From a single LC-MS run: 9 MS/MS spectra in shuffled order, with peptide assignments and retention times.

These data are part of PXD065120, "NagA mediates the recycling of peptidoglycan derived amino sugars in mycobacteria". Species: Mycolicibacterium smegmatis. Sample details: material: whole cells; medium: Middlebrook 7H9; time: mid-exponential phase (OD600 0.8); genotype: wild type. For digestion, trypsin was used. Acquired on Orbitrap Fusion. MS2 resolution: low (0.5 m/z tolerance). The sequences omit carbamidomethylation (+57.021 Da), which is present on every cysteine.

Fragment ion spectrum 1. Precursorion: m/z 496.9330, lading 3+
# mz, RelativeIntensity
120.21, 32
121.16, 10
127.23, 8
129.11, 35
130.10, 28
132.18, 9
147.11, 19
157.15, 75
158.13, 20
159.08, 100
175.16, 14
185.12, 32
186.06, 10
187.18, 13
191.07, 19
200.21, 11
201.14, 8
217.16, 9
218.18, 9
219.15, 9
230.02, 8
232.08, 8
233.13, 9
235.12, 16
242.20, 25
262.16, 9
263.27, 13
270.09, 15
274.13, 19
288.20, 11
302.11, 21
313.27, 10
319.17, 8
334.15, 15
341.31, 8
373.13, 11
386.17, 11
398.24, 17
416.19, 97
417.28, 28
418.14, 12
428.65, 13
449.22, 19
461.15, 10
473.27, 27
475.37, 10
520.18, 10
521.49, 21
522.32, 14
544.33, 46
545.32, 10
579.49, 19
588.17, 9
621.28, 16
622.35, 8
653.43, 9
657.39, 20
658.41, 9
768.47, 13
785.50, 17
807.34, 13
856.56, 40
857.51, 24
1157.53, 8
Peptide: LAFDWAQLKPGDK
How sure: almost certain, 99%
Fragment assignments: 147.11 is y1, 262.16 is y2, 319.17 is y3, 416.19 is y4, 544.33 is y5, 657.39 is y6, 785.50 is y7, 856.56 is y8, 428.65 is y8²⁺, 1157.53 is y10, 579.49 is y10²⁺, 185.12 is b2, 473.27 is b8²⁺, 129.11 is y1-H2O, 302.11 is y3-NH3, 398.24 is y4-H2O, 157.15 is a2, 120.21 is Imm-F, 159.08 is Imm-W, 417.28 is y4 13C, 545.32 is y5 13C, 658.41 is y6 13C, 857.51 is y8 13C
Recorded at 70.5 min

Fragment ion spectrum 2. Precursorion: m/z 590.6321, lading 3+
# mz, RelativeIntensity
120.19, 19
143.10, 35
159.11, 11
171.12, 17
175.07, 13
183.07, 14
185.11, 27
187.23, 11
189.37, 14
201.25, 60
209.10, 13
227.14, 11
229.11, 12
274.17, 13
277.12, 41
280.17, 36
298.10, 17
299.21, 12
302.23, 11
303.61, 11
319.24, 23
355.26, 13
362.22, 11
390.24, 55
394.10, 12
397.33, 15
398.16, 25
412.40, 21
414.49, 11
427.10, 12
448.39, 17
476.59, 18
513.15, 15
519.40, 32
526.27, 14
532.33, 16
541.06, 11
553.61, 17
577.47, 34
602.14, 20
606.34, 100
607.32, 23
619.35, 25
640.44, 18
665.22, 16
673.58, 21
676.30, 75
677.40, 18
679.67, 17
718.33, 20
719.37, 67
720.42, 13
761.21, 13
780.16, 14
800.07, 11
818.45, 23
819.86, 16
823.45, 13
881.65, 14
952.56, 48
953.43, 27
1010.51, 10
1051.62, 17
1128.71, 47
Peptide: AHAPEAVFEVLSEASRG
How sure: almost certain, 99%
Fragment assignments: 319.24 is y3, 390.24 is y4, 519.40 is y5, 606.34 is y6, 719.37 is y7, 818.45 is y8, 209.10 is b2, 280.17 is b3, 189.37 is b4²⁺, 577.47 is b6, 676.30 is b7, 823.45 is b8, 412.40 is b8²⁺, 952.56 is b9, 1051.62 is b10, 526.27 is b10²⁺, 302.23 is y3-NH3, 120.19 is Imm-F, 607.32 is y6 13C, 677.40 is b7 13C, 720.42 is y7 13C, 953.43 is b9 13C
Recorded at 76.6 min

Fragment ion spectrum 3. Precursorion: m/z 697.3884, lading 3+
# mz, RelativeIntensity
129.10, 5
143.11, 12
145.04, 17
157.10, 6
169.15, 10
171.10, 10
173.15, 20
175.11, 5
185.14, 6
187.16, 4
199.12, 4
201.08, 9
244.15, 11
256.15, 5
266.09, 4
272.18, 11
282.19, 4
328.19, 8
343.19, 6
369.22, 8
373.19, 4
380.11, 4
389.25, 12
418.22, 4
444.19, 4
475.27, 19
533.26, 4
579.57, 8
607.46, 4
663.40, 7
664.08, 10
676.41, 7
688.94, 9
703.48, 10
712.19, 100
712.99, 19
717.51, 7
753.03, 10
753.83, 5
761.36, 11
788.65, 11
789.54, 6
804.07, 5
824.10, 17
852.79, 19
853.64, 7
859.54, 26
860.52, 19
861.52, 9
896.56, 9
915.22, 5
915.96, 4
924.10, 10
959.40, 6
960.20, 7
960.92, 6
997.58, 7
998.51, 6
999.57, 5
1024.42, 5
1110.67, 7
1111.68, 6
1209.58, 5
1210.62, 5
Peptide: GIESPALPPAPAPQRPAAPPR
How sure: almost certain, 99%
Fragment assignments: 175.11 is y1, 272.18 is y2, 256.15 is y5²⁺, 579.57 is y11²⁺, 663.40 is y13²⁺, 712.19 is y14²⁺, 475.27 is y14³⁺, 804.07 is y16²⁺, 171.10 is b2, 664.08 is b14²⁺, 157.10 is y1-H2O, 282.19 is b3-H2O, 143.11 is a2, 852.79 is y17²⁺ or b18-H2O²⁺
Recorded at 46.6 min

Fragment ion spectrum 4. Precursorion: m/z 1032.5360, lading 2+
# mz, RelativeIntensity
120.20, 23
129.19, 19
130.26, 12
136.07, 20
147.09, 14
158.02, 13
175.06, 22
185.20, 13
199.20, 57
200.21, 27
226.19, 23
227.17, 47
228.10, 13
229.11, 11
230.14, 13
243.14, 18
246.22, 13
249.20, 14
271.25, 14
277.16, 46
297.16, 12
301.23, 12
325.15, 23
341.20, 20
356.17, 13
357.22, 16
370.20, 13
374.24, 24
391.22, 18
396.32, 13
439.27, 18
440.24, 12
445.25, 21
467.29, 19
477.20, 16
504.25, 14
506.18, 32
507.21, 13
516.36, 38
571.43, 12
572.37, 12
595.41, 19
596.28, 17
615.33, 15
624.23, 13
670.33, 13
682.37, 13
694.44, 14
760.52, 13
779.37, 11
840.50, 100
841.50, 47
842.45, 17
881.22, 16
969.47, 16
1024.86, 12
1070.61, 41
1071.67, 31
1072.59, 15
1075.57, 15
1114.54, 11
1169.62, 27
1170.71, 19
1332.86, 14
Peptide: LIFENDYVTEPQVAAQVK
How sure: almost certain, 99%
Fragment assignments: 147.09 is y1, 246.22 is y2, 445.25 is y4, 516.36 is y5, 615.33 is y6, 840.50 is y8, 969.47 is y9, 1070.61 is y10, 1169.62 is y11, 1332.86 is y12, 227.17 is b2, 129.19 is y1-H2O, 199.20 is a2, 356.17 is b3-H2O or y3-H2O, 357.22 is y3-NH3 or b3-NH3, 374.24 is y3 or b3, 120.20 is Imm-F, 136.07 is Imm-Y, 841.50 is y8 13C, 1071.67 is y10 13C, 1170.71 is y11 13C
Recorded at 80.9 min

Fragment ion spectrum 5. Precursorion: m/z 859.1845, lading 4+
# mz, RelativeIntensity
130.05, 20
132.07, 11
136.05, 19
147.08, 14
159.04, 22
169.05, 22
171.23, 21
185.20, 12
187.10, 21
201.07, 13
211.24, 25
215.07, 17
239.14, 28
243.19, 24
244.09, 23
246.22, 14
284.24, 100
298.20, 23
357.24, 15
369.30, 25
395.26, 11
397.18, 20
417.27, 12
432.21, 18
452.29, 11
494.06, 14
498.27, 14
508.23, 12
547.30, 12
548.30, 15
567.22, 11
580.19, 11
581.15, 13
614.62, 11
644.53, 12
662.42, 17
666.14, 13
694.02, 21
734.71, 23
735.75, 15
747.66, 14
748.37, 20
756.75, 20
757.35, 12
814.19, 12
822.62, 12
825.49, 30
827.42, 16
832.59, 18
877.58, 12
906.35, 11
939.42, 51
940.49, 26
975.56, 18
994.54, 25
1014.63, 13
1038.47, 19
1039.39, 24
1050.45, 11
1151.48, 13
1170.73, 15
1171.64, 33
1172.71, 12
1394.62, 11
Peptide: LGLLPAETVVYTGHGDTTTIGGELVNYDDWVK
How sure: almost certain, 99%
Fragment assignments: 147.08 is y1, 246.22 is y2, 432.21 is y3, 547.30 is y4, 662.42 is y5, 825.49 is y6, 939.42 is y7, 1038.47 is y8, 1151.48 is y9, 1394.62 is y12, 906.35 is y16²⁺, 171.23 is b2, 284.24 is b3, 397.18 is b4, 130.05 is y1-NH3, 975.56 is b10-H2O, 369.30 is a4, 136.05 is Imm-Y, 159.04 is Imm-W, 940.49 is y7 13C
Recorded at 103.6 min

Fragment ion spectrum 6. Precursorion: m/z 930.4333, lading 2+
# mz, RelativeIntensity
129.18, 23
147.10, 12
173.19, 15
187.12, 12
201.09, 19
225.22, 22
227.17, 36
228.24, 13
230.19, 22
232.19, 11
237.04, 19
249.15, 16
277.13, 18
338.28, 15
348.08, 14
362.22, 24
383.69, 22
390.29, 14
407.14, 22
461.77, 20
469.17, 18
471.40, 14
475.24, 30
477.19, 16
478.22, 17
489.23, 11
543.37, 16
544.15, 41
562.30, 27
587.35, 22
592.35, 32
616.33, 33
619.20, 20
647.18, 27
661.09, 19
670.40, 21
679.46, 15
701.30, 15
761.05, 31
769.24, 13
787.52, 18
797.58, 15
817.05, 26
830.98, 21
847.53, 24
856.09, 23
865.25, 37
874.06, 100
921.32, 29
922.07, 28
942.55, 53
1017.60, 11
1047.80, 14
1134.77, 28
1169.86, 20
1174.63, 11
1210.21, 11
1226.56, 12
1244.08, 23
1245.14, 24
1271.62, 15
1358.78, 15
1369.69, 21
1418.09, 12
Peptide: EGTNCENLPETHAFLK
How sure: almost certain, 99%
Fragment assignments: 147.10 is y1, 407.14 is y3, 478.22 is y4, 942.55 is y8, 187.12 is b2, 562.30 is b5, 129.18 is y1-H2O, 390.29 is y3-NH3, 544.15 is b5-H2O, 921.32 is p-H2O²⁺
Recorded at 43.8 min

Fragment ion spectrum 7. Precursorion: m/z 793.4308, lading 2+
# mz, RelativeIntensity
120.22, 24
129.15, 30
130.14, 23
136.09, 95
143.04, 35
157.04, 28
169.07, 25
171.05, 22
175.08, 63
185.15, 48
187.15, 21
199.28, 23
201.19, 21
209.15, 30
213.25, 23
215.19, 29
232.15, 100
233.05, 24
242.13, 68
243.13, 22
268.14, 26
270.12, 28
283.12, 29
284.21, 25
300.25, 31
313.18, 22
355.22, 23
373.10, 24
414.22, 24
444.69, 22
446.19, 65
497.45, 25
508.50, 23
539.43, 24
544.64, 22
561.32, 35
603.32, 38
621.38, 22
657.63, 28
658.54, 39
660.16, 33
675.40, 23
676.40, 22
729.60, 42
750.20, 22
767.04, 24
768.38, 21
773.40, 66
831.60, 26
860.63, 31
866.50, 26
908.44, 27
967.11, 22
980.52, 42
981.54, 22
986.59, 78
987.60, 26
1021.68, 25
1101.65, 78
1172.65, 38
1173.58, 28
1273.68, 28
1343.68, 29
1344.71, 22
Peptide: AGLATADGGVLVDASLR
How sure: almost certain, 99%
Fragment assignments: 175.08 is y1, 446.19 is y4, 561.32 is y5, 773.40 is y7, 986.59 is y10, 1101.65 is y11, 1172.65 is y12, 1273.68 is y13, 1344.71 is y14, 729.60 is y15²⁺, 129.15 is b2, 242.13 is b3, 313.18 is b4, 414.22 is b5, 157.04 is y1-H2O, 270.12 is y2-H2O, 908.44 is b11-H2O, 987.60 is y10 13C, 1173.58 is y12 13C
Recorded at 73.0 min

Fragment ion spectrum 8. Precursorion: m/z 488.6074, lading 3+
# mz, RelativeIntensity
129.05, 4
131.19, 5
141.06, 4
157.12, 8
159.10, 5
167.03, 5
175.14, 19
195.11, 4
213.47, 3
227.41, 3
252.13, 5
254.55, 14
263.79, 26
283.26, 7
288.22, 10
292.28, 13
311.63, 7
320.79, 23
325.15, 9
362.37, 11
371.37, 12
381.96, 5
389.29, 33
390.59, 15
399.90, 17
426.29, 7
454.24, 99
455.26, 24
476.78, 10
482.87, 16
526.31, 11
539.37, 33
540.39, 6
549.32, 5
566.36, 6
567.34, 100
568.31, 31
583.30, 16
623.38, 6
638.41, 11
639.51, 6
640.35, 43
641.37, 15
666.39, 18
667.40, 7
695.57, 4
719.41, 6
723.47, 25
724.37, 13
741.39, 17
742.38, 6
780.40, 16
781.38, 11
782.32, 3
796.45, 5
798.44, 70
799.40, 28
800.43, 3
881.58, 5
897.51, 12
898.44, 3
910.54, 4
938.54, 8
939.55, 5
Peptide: RPAEIVGTGGHTIR
How sure: almost certain, 99%
Fragment assignments: 175.14 is y1, 288.22 is y2, 389.29 is y3, 195.11 is y3²⁺, 526.31 is y4, 263.79 is y4²⁺, 583.30 is y5, 292.28 is y5²⁺, 640.35 is y6, 320.79 is y6²⁺, 741.39 is y7, 371.37 is y7²⁺, 798.44 is y8, 399.90 is y8²⁺, 897.51 is y9, 325.15 is b3, 454.24 is b4, 567.34 is b5, 666.39 is b6, 723.47 is b7, 881.58 is b9, 938.54 is b10, 157.12 is y1-H2O, 566.36 is y5-NH3, 623.38 is y6-NH3, 780.40 is y8-H2O, 549.32 is b5-H2O, 129.05 is a1, 426.29 is a4, 539.37 is a5, 638.41 is a6, 362.37 is b7²⁺ or y7-H2O²⁺, 482.87 is p-H2O³⁺, 455.26 is b4 13C, 568.31 is b5 13C, 641.37 is y6 13C, 667.40 is b6 13C, 724.37 is b7 13C, 742.38 is y7 13C, 799.40 is y8 13C, 898.44 is y9 13C, 939.55 is b10 13C
Recorded at 23.9 min

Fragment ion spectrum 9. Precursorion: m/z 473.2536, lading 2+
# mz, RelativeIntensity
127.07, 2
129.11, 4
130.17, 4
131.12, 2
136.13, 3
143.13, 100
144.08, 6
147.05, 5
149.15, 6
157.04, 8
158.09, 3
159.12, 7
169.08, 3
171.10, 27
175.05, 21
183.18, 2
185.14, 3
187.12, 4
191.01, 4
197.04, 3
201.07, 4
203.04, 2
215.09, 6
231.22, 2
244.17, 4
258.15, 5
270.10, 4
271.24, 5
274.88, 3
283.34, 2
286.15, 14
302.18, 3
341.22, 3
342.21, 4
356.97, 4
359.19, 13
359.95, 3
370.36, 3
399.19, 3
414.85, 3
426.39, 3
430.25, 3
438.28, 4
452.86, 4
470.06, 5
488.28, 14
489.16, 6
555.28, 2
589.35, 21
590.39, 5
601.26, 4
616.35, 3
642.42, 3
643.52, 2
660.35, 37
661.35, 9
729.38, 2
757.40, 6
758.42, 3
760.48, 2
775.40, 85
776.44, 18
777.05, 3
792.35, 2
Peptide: AVDATEALR
How sure: almost certain, 99%
Fragment assignments: 175.05 is y1, 359.19 is y3, 488.28 is y4, 589.35 is y5, 660.35 is y6, 775.40 is y7, 171.10 is b2, 286.15 is b3, 341.22 is y3-H2O, 342.21 is y3-NH3, 642.42 is y6-H2O, 757.40 is y7-H2O, 143.13 is a2, 258.15 is a3, 430.25 is a5, 489.16 is y4 13C, 590.39 is y5 13C, 661.35 is y6 13C, 776.44 is y7 13C
Recorded at 30.4 min